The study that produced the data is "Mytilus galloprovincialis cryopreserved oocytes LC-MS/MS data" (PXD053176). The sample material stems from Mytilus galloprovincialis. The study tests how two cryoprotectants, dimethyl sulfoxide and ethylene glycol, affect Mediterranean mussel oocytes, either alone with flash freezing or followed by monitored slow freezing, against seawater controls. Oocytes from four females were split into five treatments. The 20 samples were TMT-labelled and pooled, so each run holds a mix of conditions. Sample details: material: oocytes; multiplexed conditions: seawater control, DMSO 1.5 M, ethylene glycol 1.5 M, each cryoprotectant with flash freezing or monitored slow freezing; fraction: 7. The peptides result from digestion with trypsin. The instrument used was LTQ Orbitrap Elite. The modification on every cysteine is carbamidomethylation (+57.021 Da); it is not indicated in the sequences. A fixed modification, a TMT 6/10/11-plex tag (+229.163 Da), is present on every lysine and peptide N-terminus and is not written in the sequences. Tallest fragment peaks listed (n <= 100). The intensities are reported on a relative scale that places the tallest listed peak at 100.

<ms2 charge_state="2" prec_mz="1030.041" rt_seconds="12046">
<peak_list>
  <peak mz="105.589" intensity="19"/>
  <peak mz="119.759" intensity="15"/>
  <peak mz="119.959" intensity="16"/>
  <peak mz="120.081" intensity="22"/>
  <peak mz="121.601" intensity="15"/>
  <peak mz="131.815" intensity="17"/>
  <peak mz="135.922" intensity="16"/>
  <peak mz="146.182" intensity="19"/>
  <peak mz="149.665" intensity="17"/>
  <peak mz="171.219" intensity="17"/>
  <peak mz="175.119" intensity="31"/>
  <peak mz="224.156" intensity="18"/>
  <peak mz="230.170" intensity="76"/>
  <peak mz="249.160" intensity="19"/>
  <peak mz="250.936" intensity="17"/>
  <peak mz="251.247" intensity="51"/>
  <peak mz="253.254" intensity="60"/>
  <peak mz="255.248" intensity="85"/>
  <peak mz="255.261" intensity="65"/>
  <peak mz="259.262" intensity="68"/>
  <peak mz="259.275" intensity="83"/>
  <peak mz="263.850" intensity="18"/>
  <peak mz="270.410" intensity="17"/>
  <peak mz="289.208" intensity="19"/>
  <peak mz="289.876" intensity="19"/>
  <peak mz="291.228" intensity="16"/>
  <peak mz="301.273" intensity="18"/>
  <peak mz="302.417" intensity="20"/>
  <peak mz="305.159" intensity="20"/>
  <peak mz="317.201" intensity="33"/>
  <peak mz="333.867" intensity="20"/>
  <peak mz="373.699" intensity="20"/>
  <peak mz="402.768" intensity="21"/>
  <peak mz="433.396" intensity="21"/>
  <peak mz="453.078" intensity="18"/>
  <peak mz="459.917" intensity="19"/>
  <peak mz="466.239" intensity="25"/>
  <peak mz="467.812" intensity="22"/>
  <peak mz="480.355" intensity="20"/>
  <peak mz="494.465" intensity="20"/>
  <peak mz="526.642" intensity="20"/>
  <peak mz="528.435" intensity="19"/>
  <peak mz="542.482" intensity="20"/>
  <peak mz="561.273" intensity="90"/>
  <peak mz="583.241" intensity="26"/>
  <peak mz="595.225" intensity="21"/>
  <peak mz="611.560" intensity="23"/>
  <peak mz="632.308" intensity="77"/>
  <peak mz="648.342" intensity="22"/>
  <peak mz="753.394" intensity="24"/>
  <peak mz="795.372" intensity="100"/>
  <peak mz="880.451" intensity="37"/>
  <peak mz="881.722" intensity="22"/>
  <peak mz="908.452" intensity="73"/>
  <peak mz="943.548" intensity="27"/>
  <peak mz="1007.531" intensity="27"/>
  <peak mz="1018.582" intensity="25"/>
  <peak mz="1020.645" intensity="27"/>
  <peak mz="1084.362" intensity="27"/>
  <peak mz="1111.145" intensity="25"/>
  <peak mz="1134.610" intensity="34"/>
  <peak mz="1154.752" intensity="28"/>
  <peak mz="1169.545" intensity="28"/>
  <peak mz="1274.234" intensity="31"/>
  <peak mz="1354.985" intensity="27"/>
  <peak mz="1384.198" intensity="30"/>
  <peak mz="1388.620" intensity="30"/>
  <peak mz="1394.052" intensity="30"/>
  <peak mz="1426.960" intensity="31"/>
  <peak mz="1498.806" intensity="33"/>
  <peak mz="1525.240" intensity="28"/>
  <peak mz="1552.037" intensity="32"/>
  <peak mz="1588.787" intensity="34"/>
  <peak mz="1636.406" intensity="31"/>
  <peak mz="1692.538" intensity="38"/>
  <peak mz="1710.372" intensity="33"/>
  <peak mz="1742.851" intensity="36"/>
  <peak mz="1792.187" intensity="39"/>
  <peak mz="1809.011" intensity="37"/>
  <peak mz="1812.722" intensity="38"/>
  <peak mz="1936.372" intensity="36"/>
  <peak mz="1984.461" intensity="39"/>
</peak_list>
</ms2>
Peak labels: 175.12 y1; 466.24 y4; 1498.81 y13; 317.20 b1; 561.27 b3; 632.31 b4; 795.37 b5; 908.45 b6; 1134.61 b8; 305.16 y2-NH3; 648.34 y6-H2O; 289.21 a1; 120.08 imm F; 230.17 cleaved tag
Sequence: SEDAYLLLMQTVSGFR
Reliability: very strong, 99%
Modified residues: only the fixed ones | Formula: C89[13C]4H148N21[15N]O28S | Monoisotopic mass: 2058.0659 Da | Share of listed intensity explained: 25% | Bonds covered: 8 of 15 | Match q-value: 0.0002 | Protein match: MRH domain-containing protein (MGAL_10B020092, A0A8B6GV17) | Protein positions: 242-257 | Species: Mytilus galloprovincialis | Measured neutral mass: 2058.067 Da